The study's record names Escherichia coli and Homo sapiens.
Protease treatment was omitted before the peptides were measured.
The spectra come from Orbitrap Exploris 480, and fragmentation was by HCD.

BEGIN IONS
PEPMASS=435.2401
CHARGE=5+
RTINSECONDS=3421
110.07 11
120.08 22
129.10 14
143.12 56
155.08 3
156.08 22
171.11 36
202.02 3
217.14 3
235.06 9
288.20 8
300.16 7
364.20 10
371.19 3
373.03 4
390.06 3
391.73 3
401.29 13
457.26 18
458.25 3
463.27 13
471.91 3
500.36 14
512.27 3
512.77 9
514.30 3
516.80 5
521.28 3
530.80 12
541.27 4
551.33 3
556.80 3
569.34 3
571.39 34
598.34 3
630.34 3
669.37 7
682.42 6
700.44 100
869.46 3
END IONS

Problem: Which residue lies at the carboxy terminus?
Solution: Histidine (H).

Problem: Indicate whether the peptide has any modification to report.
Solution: Yes. Mods: acetylation on the N-terminus.

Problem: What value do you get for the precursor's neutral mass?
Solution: 2171.164 Da. Working: subtract the proton mass 1.00728 from the m/z, then multiply by 5.

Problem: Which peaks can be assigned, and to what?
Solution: 110.07 (immonium H), 120.08 (immonium F), 156.08 (y1), 364.20 (b3), 391.73 (y7++), 457.26 (b9++), 463.27 (b4), 471.91 (y13+++), 512.27 (y9-H2O++), 512.77 (y9-NH3++), 521.28 (y9++), 530.80 (b10++), 541.27 (y5), 556.80 (y10++), 598.34 (int. PKAPGF), 630.34 (y11++), 669.37 (y6)

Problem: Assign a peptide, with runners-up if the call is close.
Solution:
#1 (+42.01)-ALHVPKAPGFAQMLKEGAKH, probability 0.99